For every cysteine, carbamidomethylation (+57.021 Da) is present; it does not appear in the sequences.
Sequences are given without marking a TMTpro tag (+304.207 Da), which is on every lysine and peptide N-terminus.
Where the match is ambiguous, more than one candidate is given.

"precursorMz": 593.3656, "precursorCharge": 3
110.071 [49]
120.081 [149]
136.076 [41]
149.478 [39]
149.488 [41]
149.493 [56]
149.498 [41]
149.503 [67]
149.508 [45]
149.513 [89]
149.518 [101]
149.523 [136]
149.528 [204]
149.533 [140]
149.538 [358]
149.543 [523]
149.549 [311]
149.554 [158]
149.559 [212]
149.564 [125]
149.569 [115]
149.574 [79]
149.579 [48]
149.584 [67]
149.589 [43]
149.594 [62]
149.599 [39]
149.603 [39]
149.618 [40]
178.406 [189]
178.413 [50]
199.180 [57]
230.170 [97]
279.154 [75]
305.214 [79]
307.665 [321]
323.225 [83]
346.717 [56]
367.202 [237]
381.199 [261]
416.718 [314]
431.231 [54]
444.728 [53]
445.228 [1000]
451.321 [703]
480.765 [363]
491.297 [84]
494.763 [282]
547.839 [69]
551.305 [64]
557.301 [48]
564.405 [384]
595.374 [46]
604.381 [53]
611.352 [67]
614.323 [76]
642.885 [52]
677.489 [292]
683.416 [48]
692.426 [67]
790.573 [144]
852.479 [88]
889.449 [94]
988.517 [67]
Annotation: 110.071 is Imm-H; 120.081 is Imm-F; 279.154 is b2++; 305.214 is cleaved tag; 307.665 is b3++; 381.199 is b4++; 416.718 is b5++; 445.228 is b6++; 451.321 is y1; 494.763 is b7++; 551.305 is b8++; 557.301 is b2; 564.405 is y2; 614.323 is b3; 677.489 is y3; 790.573 is y4; 889.449 is b6; 988.517 is b7
Proposed sequence: DHGFAGVILIK (prob. 0.99)
Elemental formula: C71[13C]14H138N16[15N]4O20 | Monoisotopic mass: 1777.0747 Da | Bonds covered: 9 of 10 | Source protein: F-actin-capping protein subunit beta (CAPZB, P47756) | Peptide ends: one end was not made by the enzyme | Order not fixed by the main ion series: D1-H2

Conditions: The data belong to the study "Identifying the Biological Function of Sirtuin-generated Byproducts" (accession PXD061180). Sample: Homo sapiens. Experimental condition: strain: HCT116; material: cell lysate; extract: soluble fraction after 48-58 °C heat gradient; multiplexed treatments: water control, O-acetyl-ADP-ribose, ADP-ribose, nicotinamide, NAD, AMP (1 mM each). Digestion was done with trypsin. Spectra from Orbitrap Fusion Lumos, fragmentation method HCD.